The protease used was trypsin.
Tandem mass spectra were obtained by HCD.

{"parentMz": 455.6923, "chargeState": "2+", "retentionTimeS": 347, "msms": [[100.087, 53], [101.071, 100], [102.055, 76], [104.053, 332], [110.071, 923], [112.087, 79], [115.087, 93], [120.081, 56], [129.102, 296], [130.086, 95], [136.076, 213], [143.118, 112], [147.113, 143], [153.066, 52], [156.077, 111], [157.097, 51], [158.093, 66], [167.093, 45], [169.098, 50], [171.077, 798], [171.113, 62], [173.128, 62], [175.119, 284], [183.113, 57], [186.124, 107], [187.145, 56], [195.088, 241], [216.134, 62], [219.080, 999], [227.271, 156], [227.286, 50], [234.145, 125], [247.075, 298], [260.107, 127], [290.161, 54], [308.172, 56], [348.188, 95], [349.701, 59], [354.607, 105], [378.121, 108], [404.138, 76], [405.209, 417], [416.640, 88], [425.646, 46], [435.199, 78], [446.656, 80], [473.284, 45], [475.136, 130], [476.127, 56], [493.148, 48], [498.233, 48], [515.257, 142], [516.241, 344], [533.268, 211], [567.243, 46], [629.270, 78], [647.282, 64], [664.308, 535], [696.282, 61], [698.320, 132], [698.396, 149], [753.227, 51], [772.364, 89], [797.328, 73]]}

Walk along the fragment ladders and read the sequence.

Precursor (2+) at m/z 455.6923: neutral mass 909.370 Da.

We read the y series from the C-terminus, starting from water plus a proton (19.018):
y1 147.113: +128.095 = K
y2 234.145: +87.032 = S
y3 348.188: +114.043 = N
y4 405.209: +57.021 = G
y5 533.268: +128.059 = Q
y6 664.308: +131.040 = M
MH+ minus the last y ion: 246.07 = a gap that fits D + M (order open)

Sequence with mass gaps: (246.07 Da)MQGNSK.

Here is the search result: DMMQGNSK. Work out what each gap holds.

The gap of 246.07 is DM, calculated 246.067.
Whole peptide: calculated 909.368 Da, measured 909.370.

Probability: 0.99
Matched peaks: y1 = 147.113; y2 = 234.145; y3 = 348.188; y4 = 405.209; y5 = 533.268; y6 = 664.308; b2 = 247.075; y1-H2O = 129.102; y1-NH3 = 130.086; y2-H2O = 216.134; y5-H2O = 515.257; y5-NH3 = 516.241; y6-NH3 = 647.282; a2 = 219.080; imm(Q) = 101.071; imm(M) = 104.053